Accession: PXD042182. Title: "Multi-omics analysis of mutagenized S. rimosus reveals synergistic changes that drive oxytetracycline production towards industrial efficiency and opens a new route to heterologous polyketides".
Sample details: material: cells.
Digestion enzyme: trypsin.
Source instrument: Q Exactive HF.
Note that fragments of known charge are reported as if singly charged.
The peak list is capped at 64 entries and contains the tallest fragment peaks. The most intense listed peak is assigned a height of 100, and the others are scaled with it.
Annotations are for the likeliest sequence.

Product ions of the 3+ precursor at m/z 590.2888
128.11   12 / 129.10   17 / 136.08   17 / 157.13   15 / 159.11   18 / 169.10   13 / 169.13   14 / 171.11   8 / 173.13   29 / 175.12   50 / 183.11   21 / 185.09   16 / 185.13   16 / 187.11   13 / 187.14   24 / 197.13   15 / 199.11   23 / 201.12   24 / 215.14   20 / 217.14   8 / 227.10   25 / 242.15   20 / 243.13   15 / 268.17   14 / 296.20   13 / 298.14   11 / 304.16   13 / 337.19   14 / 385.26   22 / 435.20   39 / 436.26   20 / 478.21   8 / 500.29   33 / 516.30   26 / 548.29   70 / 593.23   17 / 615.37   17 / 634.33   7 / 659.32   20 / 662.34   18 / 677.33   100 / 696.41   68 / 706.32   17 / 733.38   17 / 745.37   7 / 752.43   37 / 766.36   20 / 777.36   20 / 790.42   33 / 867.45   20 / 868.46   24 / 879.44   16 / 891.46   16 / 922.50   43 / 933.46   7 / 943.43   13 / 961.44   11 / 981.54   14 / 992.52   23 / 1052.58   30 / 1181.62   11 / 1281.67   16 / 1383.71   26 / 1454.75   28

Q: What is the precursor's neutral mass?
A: In daltons, 1767.845, from (m/z − 1.00728) × 3.

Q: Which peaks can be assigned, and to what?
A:
ion	m/z
y1	175.12
y2	304.16
y3	435.20
y4	548.29
y5	677.33
y6	790.42
y7	891.46
y8	992.52
b5	593.23
b6	706.32
b7	777.36
y5-H2O	659.32
b9-H2O	961.44
a2	185.09
int(PNEH)	478.21

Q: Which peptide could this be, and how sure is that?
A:
#1 DPNEHLATTLELMER (0.99)

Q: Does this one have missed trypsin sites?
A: No.

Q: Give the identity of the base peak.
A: The ion observed at m/z 677.33 is y5. It represents the last 5 residues (ELMER), charge 1+.